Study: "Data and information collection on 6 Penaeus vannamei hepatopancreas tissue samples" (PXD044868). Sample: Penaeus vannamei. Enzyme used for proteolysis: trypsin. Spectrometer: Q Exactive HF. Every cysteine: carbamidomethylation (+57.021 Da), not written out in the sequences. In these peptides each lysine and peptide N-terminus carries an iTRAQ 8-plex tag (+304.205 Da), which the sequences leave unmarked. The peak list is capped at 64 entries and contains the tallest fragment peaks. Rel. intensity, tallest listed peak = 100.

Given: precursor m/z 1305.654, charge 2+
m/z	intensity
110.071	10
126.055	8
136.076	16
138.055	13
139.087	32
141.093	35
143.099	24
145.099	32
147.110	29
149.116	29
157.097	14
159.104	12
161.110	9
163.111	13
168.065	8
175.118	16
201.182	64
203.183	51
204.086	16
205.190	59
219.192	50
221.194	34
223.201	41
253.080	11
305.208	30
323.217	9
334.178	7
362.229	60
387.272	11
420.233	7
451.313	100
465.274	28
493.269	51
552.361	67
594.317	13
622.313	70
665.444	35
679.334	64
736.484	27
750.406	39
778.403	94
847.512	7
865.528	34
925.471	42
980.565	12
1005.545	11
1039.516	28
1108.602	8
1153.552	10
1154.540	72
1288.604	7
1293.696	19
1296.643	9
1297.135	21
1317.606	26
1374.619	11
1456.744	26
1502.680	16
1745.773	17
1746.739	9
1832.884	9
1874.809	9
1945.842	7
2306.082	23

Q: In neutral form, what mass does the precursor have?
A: Using (m/z − 1.00728) × 2, the mass is 2609.293 Da.

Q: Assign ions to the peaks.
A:
451.31	y1 +K
552.36	y2 +T
665.44	y3 +L
736.48	y4 +A
865.53	y5 +E
980.57	y6 +D
1108.60	y7 +Q
1293.70	y9 +GQ
1456.74	y10 +Y
1832.88	y13 +FND
362.23	b1 +G
493.27	b2 +M
622.31	b3 +E
679.33	b4 +G
778.40	b5 +V
925.47	b6 +F
1039.52	b7 +N
1154.54	b8 +D
1317.61	b9 +Y
1374.62	b10 +G
1502.68	b11 +Q
1745.77	b13 +QD
1874.81	b14 +E
1945.84	b15 +A
847.51	y5-H2O
465.27	a2
594.32	a3
750.41	a5
1296.64	precursor-H2O 2+
1297.14	precursor-NH3 2+
157.10	int GV
136.08	Y immonium

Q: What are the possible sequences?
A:
#1 GMEGVFNDYGQQDEALTK | 0.99

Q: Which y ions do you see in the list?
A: y1, y2, y3, y4, y5, y6, y7, y9, y10 and y13.

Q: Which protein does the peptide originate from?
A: Tetraspanin (C7M84_010171, A0A0P0C4Q7), residues 113 to 130.